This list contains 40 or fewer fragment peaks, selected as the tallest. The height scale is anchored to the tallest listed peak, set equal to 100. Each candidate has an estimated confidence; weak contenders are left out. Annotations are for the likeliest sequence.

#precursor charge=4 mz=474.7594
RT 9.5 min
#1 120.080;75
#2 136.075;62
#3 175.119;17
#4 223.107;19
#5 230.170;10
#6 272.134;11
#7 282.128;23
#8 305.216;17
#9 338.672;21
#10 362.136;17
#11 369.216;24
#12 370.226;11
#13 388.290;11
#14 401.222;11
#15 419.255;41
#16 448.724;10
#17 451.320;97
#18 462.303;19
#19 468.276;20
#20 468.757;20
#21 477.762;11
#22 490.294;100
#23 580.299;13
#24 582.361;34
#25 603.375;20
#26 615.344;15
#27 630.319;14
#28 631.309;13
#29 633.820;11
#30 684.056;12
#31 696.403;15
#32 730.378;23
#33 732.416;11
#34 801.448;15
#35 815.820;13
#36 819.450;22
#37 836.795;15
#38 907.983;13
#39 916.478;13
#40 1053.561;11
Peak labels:
451.32 y_1
582.36 y_2
696.40 y_3
419.26 b_1
490.29 b_2
603.38 b_3
732.42 b_4
819.45 b_5
1053.56 b_7
730.38 y_10-H2O^2+
801.45 b_5-H2O
462.30 a_2
120.08 immonium F
136.08 immonium Y
305.22 cleaved tag
Peptide call: (+304.21)-NALESYAFNMK(+304.21) (prob. 99%)
Formula: C73[13C]14H136N16[15N]4O24S | Monoisotopic mass: 1895.0108 Da | Residues the ladder does not order: Y6-A7

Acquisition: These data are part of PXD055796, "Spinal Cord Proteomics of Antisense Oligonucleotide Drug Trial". The sample was prepared from Homo sapiens. Sample conditions: run type: fraction series; material: spinal cord tissue; extract: high-pH reversed-phase peptide fraction; fraction: 06. The enzyme used for digestion was trypsin. Instrument = Orbitrap Astral; fragmentation = HCD.